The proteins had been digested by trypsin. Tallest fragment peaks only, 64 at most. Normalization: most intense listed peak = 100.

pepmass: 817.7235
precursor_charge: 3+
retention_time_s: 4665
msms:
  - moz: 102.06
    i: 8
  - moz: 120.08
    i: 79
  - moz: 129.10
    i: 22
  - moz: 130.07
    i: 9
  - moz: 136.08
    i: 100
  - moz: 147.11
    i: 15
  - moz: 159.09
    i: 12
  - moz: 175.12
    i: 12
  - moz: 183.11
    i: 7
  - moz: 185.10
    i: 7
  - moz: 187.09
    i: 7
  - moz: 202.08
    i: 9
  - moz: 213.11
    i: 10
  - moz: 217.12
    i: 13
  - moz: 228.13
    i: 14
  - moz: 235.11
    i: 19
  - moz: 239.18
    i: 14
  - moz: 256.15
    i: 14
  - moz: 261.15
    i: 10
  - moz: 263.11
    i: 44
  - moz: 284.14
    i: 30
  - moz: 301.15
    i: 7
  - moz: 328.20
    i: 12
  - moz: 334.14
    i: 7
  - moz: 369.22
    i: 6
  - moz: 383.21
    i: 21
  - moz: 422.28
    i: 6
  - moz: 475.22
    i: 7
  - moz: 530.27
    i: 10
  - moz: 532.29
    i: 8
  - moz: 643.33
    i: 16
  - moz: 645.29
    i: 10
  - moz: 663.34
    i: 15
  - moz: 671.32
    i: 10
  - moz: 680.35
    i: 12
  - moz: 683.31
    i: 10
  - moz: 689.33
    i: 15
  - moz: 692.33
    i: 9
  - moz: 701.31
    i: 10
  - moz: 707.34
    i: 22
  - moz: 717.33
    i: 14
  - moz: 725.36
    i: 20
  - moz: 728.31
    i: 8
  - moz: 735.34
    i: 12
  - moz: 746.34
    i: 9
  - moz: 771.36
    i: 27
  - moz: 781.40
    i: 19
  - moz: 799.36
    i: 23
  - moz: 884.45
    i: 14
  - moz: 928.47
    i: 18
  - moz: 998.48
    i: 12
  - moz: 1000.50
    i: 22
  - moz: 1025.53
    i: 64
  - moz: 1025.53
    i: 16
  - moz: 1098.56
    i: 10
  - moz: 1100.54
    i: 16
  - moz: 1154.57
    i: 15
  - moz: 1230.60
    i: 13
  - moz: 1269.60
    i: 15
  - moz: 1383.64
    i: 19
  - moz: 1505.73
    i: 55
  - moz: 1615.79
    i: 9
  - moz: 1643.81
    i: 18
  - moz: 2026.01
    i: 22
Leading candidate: FDYPWVFLNDEPFTEEFKK (confidence 99%)
Modified residues: none
Formula: C120H159N23O33
Calculated mass: 2450.1471 Da
Precursor mass error: +0.7 ppm
Explained intensity: 42%
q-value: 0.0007
Measured neutral mass: 2450.149 Da
Assignments: {"136.08": "imm. Y", "120.08": "imm. F", "2026.01": "y16", "129.10": "y1-H2O", "383.21": "int(PWV)", "781.40": "y6", "235.11": "a2", "1383.64": "y11", "928.47": "y7", "1643.81": "y13", "1025.53": "y8", "1154.57": "y9", "1269.60": "y10", "663.34": "y5-NH3", "147.11": "y1", "159.09": "imm. W", "683.31": "y11-H2O²⁺", "530.27": "int(PWVF)", "692.33": "y11²⁺", "102.06": "imm. E", "475.22": "int(EPFT)", "422.28": "y3"}